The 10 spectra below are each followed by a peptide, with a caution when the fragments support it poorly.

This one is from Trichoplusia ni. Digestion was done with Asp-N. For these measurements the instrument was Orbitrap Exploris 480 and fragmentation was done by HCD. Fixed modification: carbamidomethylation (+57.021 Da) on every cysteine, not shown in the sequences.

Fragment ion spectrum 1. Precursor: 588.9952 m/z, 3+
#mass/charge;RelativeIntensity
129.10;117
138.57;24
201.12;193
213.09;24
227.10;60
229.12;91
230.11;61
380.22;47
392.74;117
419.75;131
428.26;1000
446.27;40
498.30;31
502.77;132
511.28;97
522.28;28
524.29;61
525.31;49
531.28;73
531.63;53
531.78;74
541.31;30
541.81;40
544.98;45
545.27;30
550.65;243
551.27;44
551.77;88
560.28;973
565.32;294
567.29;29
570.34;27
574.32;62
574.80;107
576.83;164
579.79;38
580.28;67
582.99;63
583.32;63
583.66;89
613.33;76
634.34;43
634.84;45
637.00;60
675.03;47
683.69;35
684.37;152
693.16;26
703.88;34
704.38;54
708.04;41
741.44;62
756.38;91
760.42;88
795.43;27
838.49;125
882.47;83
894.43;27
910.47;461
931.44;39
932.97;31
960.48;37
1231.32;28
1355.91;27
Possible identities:
1) DLLRDAPEPGVRVRTA (0.90)
Mods: none; Theoretical neutral mass: 1763.9642 Da; Bond coverage: 7 of 15; Neutral mass: 1763.964 Da; Stretches of unproven order: L3-R4, P7-E8, P9-R12, V13-A16
What each peak is:
201.12	a2
227.10	PE internal
229.12	b2
419.75	y8-17^2
428.26	y8^2
446.27	y4
498.30	b4
541.31	y10^2
541.81	y10^2 isotope
550.65	y15^3
576.83	y11^2
582.99	p-18^3
583.32	p-17^3
583.66	p-17^3 isotope
613.33	b5
634.34	y12^2
634.84	y12^2 isotope
684.37	b6
703.88	y13-17^2
704.38	y13-17^2 isotope
741.44	y7-17
760.42	y14-17^2
838.49	y8-17
882.47	a8
910.47	b8

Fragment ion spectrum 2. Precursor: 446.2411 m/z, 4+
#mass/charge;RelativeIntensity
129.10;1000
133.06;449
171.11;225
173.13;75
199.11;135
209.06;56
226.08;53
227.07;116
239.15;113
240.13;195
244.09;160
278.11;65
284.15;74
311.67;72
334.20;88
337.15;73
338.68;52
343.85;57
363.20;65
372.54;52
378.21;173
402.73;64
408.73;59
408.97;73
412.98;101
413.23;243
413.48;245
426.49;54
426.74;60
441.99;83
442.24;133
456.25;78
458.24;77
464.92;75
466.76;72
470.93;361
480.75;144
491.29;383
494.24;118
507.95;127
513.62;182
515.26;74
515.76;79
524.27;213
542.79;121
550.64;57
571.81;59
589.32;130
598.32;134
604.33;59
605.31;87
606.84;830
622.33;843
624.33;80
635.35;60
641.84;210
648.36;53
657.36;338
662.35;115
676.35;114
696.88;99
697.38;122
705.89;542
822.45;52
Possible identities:
1) DQKPTPRHSIMTRSK (0.99)
Mods: none; Theoretical neutral mass: 1780.9366 Da; Bond coverage: 9 of 14; Neutral mass: 1780.935 Da; Stretches of unproven order: D1-Q2, R7-H8, T12-K15
What each peak is:
129.10	y1-18
171.11	PT-28 internal
199.11	PT internal
226.08	b2-18
227.07	b2-17
244.09	b2
311.67	y5^2
372.54	y9^3
402.73	y7-18^2
441.99	p-17^4
442.24	p-17^4 isotope
470.93	y12^3
480.75	b8^2
491.29	y4
513.62	y13^3
515.26	b9-18^2
515.76	b9-18^2 isotope
524.27	b9^2
571.81	b10-18^2
589.32	PTPRH internal
598.32	y10-17^2
604.33	y5-18
605.31	y5-17
606.84	y10^2
622.33	y5
648.36	y11-18^2
657.36	y11^2
676.35	PTPRHS internal
696.88	y12-18^2
697.38	y12-17^2
705.89	y12^2
822.45	y7

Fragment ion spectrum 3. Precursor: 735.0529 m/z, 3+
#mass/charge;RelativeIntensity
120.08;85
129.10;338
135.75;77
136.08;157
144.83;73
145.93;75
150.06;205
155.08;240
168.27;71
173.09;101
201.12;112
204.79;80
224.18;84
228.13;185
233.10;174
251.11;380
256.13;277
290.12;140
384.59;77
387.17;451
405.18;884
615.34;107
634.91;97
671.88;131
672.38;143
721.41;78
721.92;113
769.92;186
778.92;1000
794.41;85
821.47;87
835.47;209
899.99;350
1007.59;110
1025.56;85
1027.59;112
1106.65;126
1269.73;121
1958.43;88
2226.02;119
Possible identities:
1) EASGGKYVPRAILVDLEPGTM (0.90)
Mods: none; Theoretical neutral mass: 2202.1355 Da; Bond coverage: 8 of 20; Neutral mass: 2202.137 Da; Stretches of unproven order: E1-I12, P18-G19
What each peak is:
136.08	immonium Y
150.06	y1
155.08	PG internal
173.09	a2
233.10	y2-18
251.11	y2
256.13	PGT internal
290.12	y3-18
387.17	y4-18
405.18	y4
615.34	b12^2
671.88	b13^2
672.38	b13^2 isotope
721.41	b14^2
721.92	b14^2 isotope
769.92	b15-18^2
778.92	b15^2
835.47	b16^2
899.99	b17^2

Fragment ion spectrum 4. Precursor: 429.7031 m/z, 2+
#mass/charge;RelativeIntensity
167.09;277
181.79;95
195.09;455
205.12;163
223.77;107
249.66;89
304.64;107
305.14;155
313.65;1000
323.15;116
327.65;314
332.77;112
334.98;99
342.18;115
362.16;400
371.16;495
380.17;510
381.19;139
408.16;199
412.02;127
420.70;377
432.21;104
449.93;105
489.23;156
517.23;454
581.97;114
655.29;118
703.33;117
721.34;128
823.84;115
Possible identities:
1) HGQHGHSV (0.99)
Mods: none; Theoretical neutral mass: 857.3892 Da; Bond coverage: 6 of 7; Neutral mass: 857.392 Da; Stretches of unproven order: H4-G5
What each peak is:
167.09	a2
195.09	b2
205.12	y2
305.14	b3-18
323.15	b3
327.65	b6^2
342.18	y3
362.16	b7-18^2
371.16	b7^2
380.17	GQHG internal
381.19	y4-18
420.70	p-18^2
489.23	a5
517.23	b5
703.33	y7-18
721.34	y7

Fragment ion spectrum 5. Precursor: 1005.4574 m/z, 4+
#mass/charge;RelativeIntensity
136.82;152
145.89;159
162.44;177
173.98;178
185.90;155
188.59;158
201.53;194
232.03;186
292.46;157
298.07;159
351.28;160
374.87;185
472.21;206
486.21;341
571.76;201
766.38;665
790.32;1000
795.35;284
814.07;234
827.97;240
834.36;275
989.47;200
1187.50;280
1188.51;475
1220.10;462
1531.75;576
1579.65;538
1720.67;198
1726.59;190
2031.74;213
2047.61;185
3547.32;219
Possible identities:
1) DRCPASFHLGCYDPPLEENDIPAGLWLCKECRAA isolated at M+1 (0.60)
Neutral mass: 4017.800 Da (M+1 peak)
What each peak is:
486.21	b8^2
766.38	y13^2
790.32	b13^2
834.36	b7
989.47	y8-18
1187.50	b20^2
1220.10	y21^2
1531.75	y13
1579.65	b13

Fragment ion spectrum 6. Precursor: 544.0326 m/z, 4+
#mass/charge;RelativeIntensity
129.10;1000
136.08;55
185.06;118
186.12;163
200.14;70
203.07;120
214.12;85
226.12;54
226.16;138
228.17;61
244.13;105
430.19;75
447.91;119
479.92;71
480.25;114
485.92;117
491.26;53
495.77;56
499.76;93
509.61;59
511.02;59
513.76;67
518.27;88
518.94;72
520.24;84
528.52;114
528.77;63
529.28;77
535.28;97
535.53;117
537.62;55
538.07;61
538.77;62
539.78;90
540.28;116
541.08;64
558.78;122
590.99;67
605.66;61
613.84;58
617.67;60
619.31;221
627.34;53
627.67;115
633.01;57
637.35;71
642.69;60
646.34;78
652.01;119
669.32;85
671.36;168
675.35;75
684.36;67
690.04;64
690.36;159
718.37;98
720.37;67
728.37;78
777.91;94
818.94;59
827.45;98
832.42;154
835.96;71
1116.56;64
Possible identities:
1) DDKAKEAKETPKNVVKN(+0.98)GNS (0.80)
2) DDKAKEAKETPKNVVKNGN(+0.98)S (0.15)
The doubt is over which residue is modified.
Neutral mass: 2172.101 Da
What each peak is for the leading candidate:
203.07	a2
430.19	b4
447.91	b12^3
485.92	b13^3
518.94	b14^3
520.24	y5
529.28	y10^2
539.78	p-17^4
540.28	b5-18
558.78	b10^2
605.66	y17^3
619.31	y6
633.01	b17^3
652.01	b18^3
669.32	b6-18
671.36	b12^2
690.04	b19^3
718.37	y7
728.37	b13^2
777.91	b14^2
818.94	b15-17^2
827.45	b15^2
832.42	y8
1116.56	b10

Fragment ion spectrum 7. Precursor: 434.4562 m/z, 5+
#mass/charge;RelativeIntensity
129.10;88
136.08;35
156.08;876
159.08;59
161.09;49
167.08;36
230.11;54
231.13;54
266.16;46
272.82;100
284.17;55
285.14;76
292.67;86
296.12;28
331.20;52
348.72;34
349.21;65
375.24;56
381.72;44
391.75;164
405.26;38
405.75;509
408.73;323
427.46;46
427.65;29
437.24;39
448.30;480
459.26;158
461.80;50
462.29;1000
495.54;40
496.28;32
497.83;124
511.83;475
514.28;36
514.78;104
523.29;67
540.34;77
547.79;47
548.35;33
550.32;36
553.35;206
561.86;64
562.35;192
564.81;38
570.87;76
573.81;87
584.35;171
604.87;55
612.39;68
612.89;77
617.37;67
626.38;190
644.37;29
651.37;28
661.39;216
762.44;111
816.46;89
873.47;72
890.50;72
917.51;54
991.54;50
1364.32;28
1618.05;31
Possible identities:
1) RDVGRLLIVTQTPARAHKH (0.99)
Mods: none; Theoretical neutral mass: 2167.2450 Da; Bond coverage: 10 of 18; Neutral mass: 2167.245 Da; Stretches of unproven order: R1-R5, P13-H17
What each peak is:
156.08	y1
230.11	TQ internal
266.16	y2-18
272.82	y7^3
284.17	y2
292.67	b5^2
349.21	b6^2
405.75	b7^2
408.73	y7^2
459.26	y8^2
462.29	b8^2
511.83	b9^2
514.28	y9-18^2
514.78	y9-17^2
523.29	y9^2
553.35	b10-18^2
562.35	b10^2
564.81	y10-18^2
573.81	y10^2
617.37	b11-18^2
626.38	b11^2
661.39	PARAHK internal
816.46	y7
917.51	y8

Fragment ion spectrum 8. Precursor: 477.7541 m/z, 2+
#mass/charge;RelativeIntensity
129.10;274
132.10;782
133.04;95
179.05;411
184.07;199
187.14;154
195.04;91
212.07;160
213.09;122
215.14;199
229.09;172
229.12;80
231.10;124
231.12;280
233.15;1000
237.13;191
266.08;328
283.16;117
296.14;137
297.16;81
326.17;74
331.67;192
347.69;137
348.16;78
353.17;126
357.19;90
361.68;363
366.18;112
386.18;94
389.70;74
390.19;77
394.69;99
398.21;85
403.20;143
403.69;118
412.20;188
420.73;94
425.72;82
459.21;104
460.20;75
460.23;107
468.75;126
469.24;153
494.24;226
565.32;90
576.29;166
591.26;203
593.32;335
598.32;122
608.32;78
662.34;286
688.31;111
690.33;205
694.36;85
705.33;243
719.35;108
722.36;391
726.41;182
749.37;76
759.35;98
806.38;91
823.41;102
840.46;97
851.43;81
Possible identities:
1) NNKHVETL (0.99)
Mods: none; Theoretical neutral mass: 953.4930 Da; Bond coverage: 7 of 7; Neutral mass: 953.494 Da; Stretches of unproven order: none
What each peak is:
132.10	y1
212.07	b2-17
213.09	ET-18 internal
215.14	y2-18
229.09	b2
229.12	VE internal
231.10	ET internal
233.15	y2
237.13	HV internal
297.16	b5^2
348.16	HVE-18 internal
353.17	b6-17^2
357.19	b3
361.68	b6^2
366.18	HVE internal
403.20	b7-18^2
403.69	b7-17^2
412.20	b7^2
420.73	y7^2
468.75	p-18^2
469.24	p-17^2
494.24	b4
565.32	a5
576.29	b5-17
593.32	b5
598.32	y5
694.36	a6
705.33	b6-17
722.36	b6
726.41	y6
806.38	b7-17
823.41	b7
840.46	y7

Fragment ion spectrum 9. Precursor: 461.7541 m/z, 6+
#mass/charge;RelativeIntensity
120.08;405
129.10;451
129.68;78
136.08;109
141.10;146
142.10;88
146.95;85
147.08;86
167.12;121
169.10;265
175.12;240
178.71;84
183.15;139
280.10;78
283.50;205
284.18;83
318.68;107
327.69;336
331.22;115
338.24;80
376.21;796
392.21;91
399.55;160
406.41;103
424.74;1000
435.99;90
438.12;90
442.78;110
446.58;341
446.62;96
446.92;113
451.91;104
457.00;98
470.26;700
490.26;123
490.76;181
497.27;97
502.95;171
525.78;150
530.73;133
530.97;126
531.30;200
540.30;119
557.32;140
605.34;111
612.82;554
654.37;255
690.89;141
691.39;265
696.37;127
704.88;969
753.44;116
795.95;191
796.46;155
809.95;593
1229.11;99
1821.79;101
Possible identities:
1) DKEHRAPRPHLAPLPAMPPPPERR (0.99)
Mods: none; Theoretical neutral mass: 2764.4820 Da; Bond coverage: 12 of 23; Neutral mass: 2764.481 Da; Stretches of unproven order: D1-H10, P13-L14, P21-E22
What each peak is:
141.10	AP-28 internal
169.10	AP internal
175.12	y1
283.50	y7^3
318.68	y5-18^2
327.69	y5^2
331.22	y2
376.21	y6^2
424.74	y7^2
446.58	b11^3
470.26	b12^3
490.26	y8^2
525.78	y9^2
540.30	b14^3
557.32	y4
612.82	b10^2
654.37	y5
696.37	b12-17^2
704.88	b12^2
809.95	b14^2

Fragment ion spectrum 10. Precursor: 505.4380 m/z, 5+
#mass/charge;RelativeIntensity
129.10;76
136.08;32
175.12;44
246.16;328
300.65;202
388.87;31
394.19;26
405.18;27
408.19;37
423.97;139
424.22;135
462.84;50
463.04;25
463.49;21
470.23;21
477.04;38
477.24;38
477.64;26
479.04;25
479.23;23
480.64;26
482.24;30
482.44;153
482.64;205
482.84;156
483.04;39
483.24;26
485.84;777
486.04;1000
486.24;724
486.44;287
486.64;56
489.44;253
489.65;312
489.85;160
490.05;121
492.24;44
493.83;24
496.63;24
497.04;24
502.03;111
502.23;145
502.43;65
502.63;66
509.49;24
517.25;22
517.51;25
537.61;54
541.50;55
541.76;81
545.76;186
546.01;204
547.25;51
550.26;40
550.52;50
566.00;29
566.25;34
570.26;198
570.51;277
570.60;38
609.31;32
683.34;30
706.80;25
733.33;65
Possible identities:
1) DRRGDNTPAKAERRS(+79.97)WGEDAR (0.85)
Mods: phosphorylation on S15; Theoretical neutral mass: 2522.1524 Da; Bond coverage: 8 of 20; Neutral mass: 2522.154 Da; Stretches of unproven order: D1-D5, N6-T7, P8-A9, A11-S15, G17-D19
What each peak is:
175.12	y1
246.16	y2
300.65	b5^2
408.19	b7^2
483.24	b9-18^2
485.84	p-98^5
486.04	p-98^5 isotope
486.24	p-98^5 2nd isotope
486.44	p-98^5 3rd isotope
492.24	b9^2
502.03	p-17^5
502.23	p-17^5 isotope
502.43	p-17^5 2nd isotope
502.63	p-17^5 3rd isotope
547.25	y5
706.80	y11^2
733.33	y6